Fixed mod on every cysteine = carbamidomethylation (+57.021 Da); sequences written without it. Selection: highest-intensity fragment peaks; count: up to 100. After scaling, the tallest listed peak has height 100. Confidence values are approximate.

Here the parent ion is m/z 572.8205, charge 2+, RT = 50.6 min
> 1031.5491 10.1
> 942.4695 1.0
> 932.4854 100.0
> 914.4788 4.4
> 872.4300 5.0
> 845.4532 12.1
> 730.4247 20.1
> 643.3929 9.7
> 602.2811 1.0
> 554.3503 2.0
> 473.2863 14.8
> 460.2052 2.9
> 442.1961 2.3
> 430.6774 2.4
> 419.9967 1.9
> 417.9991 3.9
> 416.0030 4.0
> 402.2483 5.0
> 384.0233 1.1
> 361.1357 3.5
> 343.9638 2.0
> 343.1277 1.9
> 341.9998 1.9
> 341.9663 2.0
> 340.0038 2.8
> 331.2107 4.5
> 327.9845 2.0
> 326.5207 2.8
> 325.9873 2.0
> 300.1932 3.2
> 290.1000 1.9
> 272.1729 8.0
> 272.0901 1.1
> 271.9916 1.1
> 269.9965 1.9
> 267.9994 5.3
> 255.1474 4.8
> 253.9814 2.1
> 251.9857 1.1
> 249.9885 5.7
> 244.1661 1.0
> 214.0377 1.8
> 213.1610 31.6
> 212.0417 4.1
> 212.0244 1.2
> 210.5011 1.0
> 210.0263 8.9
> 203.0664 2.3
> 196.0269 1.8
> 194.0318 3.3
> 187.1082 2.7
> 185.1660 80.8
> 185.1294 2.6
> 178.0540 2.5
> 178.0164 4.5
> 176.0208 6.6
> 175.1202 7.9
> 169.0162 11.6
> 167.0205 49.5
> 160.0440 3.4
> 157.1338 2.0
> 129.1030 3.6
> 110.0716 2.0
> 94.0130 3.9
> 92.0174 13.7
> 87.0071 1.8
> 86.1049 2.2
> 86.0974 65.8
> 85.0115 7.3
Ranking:
* IVSDSAVAAGVR | 99%
Theoretical neutral mass: 1143.6248 Da | Error: +1.4 ppm | Cleavages seen: 9 of 11 | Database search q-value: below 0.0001 | Residues the ladder does not order: A6-V7, G10-V11
Assignments: 86.10 is immonium L/I, 175.12 is y1, 185.17 is a2, 187.11 is internal VS, 203.07 is internal SD, 213.16 is b2, 272.09 is internal SDS-18, 290.10 is internal SDS, 300.19 is b3, 331.21 is y3, 361.14 is internal SDSA, 402.25 is y4, 473.29 is y5, 643.39 is y7, 730.42 is y8, 845.45 is y9, 914.48 is y10-18, 932.49 is y10, 1031.55 is y11

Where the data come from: Peptides were produced with trypsin as the protease. Instrument = Q Exactive.